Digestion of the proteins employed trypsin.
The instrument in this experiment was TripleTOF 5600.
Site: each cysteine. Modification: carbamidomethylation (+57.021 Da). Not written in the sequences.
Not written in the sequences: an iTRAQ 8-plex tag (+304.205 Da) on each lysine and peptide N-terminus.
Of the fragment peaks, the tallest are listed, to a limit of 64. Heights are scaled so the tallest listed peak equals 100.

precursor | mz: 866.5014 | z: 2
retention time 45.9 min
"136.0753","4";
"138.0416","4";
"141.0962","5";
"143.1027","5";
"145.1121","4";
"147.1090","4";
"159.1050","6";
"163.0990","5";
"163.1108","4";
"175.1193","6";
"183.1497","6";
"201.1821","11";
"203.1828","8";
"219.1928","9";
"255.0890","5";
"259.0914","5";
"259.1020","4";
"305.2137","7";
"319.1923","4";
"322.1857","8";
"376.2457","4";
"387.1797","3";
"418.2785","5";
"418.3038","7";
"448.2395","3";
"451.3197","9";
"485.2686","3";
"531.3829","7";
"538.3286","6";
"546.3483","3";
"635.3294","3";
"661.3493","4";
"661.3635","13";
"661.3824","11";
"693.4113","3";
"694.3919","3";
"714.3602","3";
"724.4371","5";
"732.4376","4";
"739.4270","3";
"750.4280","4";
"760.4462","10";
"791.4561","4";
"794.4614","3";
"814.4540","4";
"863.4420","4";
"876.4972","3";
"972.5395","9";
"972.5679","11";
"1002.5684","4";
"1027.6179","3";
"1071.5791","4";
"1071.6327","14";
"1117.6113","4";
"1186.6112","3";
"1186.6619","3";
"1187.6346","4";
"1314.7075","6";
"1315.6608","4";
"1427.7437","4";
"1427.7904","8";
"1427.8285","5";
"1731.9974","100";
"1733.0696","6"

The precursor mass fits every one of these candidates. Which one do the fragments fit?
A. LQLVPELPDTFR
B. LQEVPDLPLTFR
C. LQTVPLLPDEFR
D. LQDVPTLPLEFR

It is D, LQDVPTLPLEFR.

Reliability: 99%
What each peak is: 175.1193 y1, 305.2137 intact tag, 322.1857 y2, 418.3038 b1, 546.3483 b2, 661.3635 y5, 661.3824 b3, 760.4462 b4, 972.5395 y8, 1071.6327 b7, 1186.6619 y10, 1314.7075 y11, 1731.9974 parent